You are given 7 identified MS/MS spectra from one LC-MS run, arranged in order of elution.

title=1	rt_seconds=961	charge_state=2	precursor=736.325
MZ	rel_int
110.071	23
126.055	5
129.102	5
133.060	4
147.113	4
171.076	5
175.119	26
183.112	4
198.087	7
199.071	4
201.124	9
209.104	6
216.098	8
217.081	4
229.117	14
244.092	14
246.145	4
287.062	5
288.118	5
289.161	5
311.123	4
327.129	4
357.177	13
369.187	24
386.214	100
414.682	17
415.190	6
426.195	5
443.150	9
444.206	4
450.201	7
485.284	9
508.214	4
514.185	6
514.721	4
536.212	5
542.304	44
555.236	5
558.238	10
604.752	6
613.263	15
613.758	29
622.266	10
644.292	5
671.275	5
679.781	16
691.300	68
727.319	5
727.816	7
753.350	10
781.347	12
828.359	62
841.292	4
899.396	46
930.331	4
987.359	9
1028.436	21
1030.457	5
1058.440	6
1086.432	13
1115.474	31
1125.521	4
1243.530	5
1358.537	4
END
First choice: LDQSEAHC[+45.9877]GVPNR
ID confidence: 90%
Annotated peaks: 175.119 = y1 | 289.161 = y2 | 386.214 = y3 | 485.284 = y4 | 542.304 = y5 | 691.300 = y6 | 828.359 = y7 | 414.682 = y7++ | 899.396 = y8 | 450.201 = y8++ | 1028.436 = y9 | 514.721 = y9++ | 1115.474 = y10 | 558.238 = y10++ | 1243.530 = y11 | 622.266 = y11++ | 679.781 = y12++ | 229.117 = b2 | 357.177 = b3 | 444.206 = b4 | 644.292 = b6 | 781.347 = b7 | 987.359 = b9 | 1086.432 = b10 | 369.187 = y3-NH3 | 613.263 = y11-H2O++ | 613.758 = y11-NH3++ | 671.275 = y12-NH3++ | 426.195 = b4-H2O | 555.236 = b5-H2O | 201.124 = a2 | 753.350 = a7 | 1058.440 = a10 | 727.319 = p-H2O++ | 727.816 = p-NH3++ | 198.087 = int QS-H2O | 199.071 = int SE-H2O | 209.104 = int AH | 216.098 = int QS | 217.081 = int SE | 244.092 = int DQ | 287.062 = int HC[+45.9877] | 288.118 = int SEA | 443.150 = int HC[+45.9877]GV | 110.071 = imm. H

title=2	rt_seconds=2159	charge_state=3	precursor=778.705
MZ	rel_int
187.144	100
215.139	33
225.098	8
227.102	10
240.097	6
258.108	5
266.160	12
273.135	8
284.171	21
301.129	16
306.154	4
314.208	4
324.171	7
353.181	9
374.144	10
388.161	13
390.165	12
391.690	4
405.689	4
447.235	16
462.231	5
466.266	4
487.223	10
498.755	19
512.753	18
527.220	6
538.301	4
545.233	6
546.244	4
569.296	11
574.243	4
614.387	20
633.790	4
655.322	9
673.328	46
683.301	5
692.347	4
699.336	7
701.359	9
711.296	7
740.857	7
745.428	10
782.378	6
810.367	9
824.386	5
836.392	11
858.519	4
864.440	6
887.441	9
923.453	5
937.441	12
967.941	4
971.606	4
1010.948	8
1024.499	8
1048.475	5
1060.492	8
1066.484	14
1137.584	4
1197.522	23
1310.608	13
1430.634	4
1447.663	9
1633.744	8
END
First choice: TIVSHYWHLMETYPEYHK
ID confidence: 99%
Annotated peaks: 284.171 = y2 | 447.235 = y3 | 673.328 = y5 | 836.392 = y6 | 937.441 = y7 | 1066.484 = y8 | 1197.522 = y9 | 1310.608 = y10 | 1447.663 = y11 | 1633.744 = y12 | 1010.948 = y15++ | 1060.492 = y16++ | 215.139 = b2 | 314.208 = b3 | 538.301 = b5 | 701.359 = b6 | 887.441 = b7 | 1024.499 = b8 | 512.753 = b8++ | 1137.584 = b9 | 569.296 = b9++ | 699.336 = b11++ | 266.160 = y2-H2O | 655.322 = y5-H2O | 1048.475 = y8-H2O | 1430.634 = y11-NH3 | 740.857 = b12-H2O++ | 187.144 = a2 | 225.098 = int SH | 227.102 = int PE | 273.135 = int HY-CO | 301.129 = int HY | 388.161 = int SHY | 390.165 = int YPE | 527.220 = int PEYH | 574.243 = int SHYW

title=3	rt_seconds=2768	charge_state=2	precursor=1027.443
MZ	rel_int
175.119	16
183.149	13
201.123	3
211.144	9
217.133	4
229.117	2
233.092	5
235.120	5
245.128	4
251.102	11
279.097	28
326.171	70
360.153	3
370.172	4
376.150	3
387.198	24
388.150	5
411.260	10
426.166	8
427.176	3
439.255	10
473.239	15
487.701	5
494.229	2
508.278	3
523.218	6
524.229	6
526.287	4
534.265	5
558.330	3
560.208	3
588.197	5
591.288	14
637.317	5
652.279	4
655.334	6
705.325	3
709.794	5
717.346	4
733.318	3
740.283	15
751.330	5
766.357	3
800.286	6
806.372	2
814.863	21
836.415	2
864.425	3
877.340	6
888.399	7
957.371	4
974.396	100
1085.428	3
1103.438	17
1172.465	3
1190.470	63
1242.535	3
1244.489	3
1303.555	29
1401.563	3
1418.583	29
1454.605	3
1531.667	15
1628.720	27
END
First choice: YDFPLDISEPHC[+45.9877]GFPDR
ID confidence: 90%
Annotated peaks: 175.119 = y1 | 387.198 = y3 | 534.265 = y4 | 591.288 = y5 | 740.283 = y6 | 877.340 = y7 | 974.396 = y8 | 487.701 = y8++ | 1103.438 = y9 | 1190.470 = y10 | 1303.555 = y11 | 652.279 = y11++ | 1418.583 = y12 | 709.794 = y12++ | 1531.667 = y13 | 1628.720 = y14 | 814.863 = y14++ | 888.399 = y15++ | 279.097 = b2 | 426.166 = b3 | 523.218 = b4 | 751.330 = b6 | 370.172 = y3-NH3 | 957.371 = y8-NH3 | 1085.428 = y9-H2O | 1172.465 = y10-H2O | 1401.563 = y12-NH3 | 733.318 = b6-H2O | 251.102 = a2 | 183.149 = int PL-CO | 201.123 = int IS | 211.144 = int PL | 217.133 = int FP-CO | 229.117 = int LD | 235.120 = int PH | 245.128 = int FP | 326.171 = int PLD | 360.153 = int DFP | 439.255 = int PLDI | 473.239 = int DFPL | 526.287 = int PLDIS | 655.334 = int PLDISE

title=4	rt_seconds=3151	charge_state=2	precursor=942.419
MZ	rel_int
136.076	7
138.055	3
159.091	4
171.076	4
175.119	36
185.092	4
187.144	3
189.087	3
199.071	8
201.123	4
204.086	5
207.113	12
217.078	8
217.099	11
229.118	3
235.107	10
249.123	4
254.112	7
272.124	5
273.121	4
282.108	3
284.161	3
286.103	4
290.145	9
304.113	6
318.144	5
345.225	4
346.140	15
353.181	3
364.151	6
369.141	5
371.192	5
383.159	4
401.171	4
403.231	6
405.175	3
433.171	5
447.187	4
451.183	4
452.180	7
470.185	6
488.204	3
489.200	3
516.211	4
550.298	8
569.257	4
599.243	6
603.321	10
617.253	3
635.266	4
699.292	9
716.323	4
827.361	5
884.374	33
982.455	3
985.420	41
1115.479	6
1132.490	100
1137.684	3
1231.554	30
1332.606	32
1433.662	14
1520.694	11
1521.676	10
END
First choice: FSESTTVFTGQC[+45.9877]FIDR
ID confidence: 90%
Annotated peaks: 175.119 = y1 | 290.145 = y2 | 403.231 = y3 | 550.298 = y4 | 699.292 = y5 | 827.361 = y6 | 884.374 = y7 | 985.420 = y8 | 1132.490 = y9 | 1231.554 = y10 | 1332.606 = y11 | 1433.662 = y12 | 1520.694 = y13 | 235.107 = b2 | 364.151 = b3 | 451.183 = b4 | 273.121 = y2-NH3 | 1115.479 = y9-NH3 | 217.099 = b2-H2O | 346.140 = b3-H2O | 433.171 = b4-H2O | 635.266 = b6-H2O | 982.455 = b9-H2O | 207.113 = a2 | 171.076 = int ST-H2O | 189.087 = int ST | 201.123 = int TV | 229.118 = int ID | 249.123 = int FT | 286.103 = int SES-H2O | 304.113 = int SES

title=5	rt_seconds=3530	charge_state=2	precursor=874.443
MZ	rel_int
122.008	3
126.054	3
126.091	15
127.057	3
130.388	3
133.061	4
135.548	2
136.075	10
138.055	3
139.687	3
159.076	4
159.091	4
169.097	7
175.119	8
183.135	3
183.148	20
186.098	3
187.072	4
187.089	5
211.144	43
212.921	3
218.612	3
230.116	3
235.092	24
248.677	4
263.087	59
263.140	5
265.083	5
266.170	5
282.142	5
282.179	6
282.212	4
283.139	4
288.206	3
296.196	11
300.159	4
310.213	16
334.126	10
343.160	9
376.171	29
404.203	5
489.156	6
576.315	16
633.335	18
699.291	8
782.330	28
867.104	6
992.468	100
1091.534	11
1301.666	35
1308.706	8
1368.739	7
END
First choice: LC[+45.9877]LAPLVPIC[+45.9877]GPGQFK
ID confidence: 90%
Annotated peaks: 576.315 = y5 | 633.335 = y6 | 782.330 = y7 | 992.468 = y9 | 1091.534 = y10 | 1301.666 = y12 | 263.087 = b2 | 376.171 = b3 | 235.092 = a2 | 169.097 = int AP | 183.148 = int PL-CO | 211.144 = int PL | 282.179 = int LAP | 283.139 = int PGQ | 310.213 = int PLV | 334.126 = int C[+45.9877]LA

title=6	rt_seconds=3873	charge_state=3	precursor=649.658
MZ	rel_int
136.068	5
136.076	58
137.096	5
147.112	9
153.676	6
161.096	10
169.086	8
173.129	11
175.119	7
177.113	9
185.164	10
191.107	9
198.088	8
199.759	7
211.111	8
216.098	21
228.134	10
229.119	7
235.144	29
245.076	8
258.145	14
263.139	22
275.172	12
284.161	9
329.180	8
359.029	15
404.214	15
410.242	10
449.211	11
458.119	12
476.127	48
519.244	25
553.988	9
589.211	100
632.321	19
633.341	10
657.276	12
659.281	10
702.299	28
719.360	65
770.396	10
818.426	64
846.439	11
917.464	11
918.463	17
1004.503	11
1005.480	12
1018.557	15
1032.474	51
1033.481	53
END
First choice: [-17.0265]-QC[+45.9877]TNLIVQSIVSIDEQK
ID confidence: 90%
Annotated peaks: 147.112 = y1 | 275.172 = y2 | 404.214 = y3 | 519.244 = y4 | 632.321 = y5 | 719.360 = y6 | 818.426 = y7 | 1018.557 = y9 | 918.463 = y16++ | 476.127 = b4 | 589.211 = b5 | 702.299 = b6 | 258.145 = y2-NH3 | 458.119 = b4-H2O | 198.088 = int TN-H2O | 216.098 = int TN | 228.134 = int NL | 229.119 = int ID | 245.076 = int DE | 329.180 = int TNL

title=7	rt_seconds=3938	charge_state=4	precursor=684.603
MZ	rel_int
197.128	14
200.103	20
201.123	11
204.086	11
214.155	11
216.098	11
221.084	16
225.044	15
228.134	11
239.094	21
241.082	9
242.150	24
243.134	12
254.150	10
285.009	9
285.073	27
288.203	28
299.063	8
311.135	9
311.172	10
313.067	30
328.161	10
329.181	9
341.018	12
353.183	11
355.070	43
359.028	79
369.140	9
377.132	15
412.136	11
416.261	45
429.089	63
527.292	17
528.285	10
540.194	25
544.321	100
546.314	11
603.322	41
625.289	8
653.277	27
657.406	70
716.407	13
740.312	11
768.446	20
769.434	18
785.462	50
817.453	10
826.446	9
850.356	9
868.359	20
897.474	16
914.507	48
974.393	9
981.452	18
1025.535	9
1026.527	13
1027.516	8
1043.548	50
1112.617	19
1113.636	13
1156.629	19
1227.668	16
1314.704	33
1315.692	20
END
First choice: YC[+45.9877]VQLSQIQAQISALEEQLQQIR
ID confidence: 90%
Annotated peaks: 288.203 = y2 | 416.261 = y3 | 544.321 = y4 | 657.406 = y5 | 785.462 = y6 | 914.507 = y7 | 1043.548 = y8 | 1156.629 = y9 | 1227.668 = y10 | 1314.704 = y11 | 313.067 = b2 | 412.136 = b3 | 540.194 = b4 | 653.277 = b5 | 740.312 = b6 | 981.452 = b8 | 527.292 = y4-NH3 | 897.474 = y7-NH3 | 1025.535 = y8-H2O | 1026.527 = y8-NH3 | 850.356 = b7-H2O | 285.073 = a2 | 200.103 = int QA | 201.123 = int LS | 214.155 = int QL-CO | 216.098 = int SQ | 228.134 = int VQ | 242.150 = int QL | 243.134 = int LE | 311.172 = int QLS-H2O | 328.161 = int QAQ | 329.181 = int QLS | 377.132 = int C[+45.9877]VQ

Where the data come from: Derived from Drosophila melanogaster. Digestion of the proteins employed trypsin. Spectra were acquired by HCD fragmentation; the instrument was Q Exactive.